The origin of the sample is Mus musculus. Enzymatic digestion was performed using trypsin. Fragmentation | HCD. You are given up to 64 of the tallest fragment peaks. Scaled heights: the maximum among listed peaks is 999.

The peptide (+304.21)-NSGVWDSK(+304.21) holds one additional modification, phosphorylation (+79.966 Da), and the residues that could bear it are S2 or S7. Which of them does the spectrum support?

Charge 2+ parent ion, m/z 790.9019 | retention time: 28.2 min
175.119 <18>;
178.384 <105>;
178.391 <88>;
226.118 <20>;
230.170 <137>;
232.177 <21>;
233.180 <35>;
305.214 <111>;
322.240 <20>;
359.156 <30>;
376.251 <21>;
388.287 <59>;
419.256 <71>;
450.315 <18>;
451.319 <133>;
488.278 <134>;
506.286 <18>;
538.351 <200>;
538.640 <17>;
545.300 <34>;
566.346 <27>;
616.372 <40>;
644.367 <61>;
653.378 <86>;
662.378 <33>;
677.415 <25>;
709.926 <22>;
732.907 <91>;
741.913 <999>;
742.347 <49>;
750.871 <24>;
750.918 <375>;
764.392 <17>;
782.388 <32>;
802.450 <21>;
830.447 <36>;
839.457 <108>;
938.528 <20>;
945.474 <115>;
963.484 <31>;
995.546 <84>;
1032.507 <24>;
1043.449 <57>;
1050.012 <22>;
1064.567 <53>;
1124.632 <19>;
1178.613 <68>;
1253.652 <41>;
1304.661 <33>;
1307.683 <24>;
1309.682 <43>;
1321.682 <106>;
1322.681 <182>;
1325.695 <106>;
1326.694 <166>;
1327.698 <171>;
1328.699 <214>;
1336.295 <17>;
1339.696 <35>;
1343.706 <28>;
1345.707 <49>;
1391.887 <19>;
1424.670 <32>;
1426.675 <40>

S2 is the modified position, so the peptide reads (+304.21)-NS(+79.97)GVWDSK(+304.21). It is S2, and not S7, that fits y2 at 538.351, y3 at 653.378 and y4 at 839.457.

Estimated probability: 99%
Ions assigned: whole tag 305.214, b1 419.256, y1 451.319, b2-H3PO4 488.278, y2 538.351, b3-H3PO4 545.300, b4-H3PO4 644.367, y3 653.378, prec-H3PO4^2 741.913, b4 742.347, prec-NH3^2 782.388, b5-H3PO4 830.447, y4 839.457, y5 938.528, b6-H3PO4 945.474, y6 995.546, b7-H3PO4 1032.507, b6 1043.449, y7-H3PO4 1064.567